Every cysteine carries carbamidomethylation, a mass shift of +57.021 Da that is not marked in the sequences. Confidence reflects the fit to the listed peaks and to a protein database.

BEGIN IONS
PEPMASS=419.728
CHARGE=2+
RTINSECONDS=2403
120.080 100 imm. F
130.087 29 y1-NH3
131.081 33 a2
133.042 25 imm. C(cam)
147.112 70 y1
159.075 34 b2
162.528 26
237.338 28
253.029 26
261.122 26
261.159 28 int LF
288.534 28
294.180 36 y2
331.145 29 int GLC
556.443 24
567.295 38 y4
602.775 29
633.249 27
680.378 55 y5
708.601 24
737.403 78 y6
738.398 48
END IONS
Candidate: TGLCLFK - secure, 99%
Mods: only the fixed ones
Formula: C38H63N9O10S
Matched intensity: 66%
Cleavages seen: 5 of 6
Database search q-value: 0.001
Source protein: F-box protein dre-1 (dre-1, Q94251)
Measured neutral mass: 837.441 Da
Order not shown by the fragments: C4-L5

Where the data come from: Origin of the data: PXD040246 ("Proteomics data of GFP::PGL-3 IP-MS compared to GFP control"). Sampled organism(s): Caenorhabditis elegans. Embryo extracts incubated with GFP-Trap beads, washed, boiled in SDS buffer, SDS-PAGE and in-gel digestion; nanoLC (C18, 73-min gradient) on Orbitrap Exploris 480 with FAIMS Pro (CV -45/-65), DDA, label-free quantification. Recorded for this sample: material: embryos; treatment: heat stress (26 °C); extract: GFP-Trap immunoprecipitation. Cleavage enzyme: trypsin. MS2 spectra: HCD, acquired on Orbitrap Exploris 480.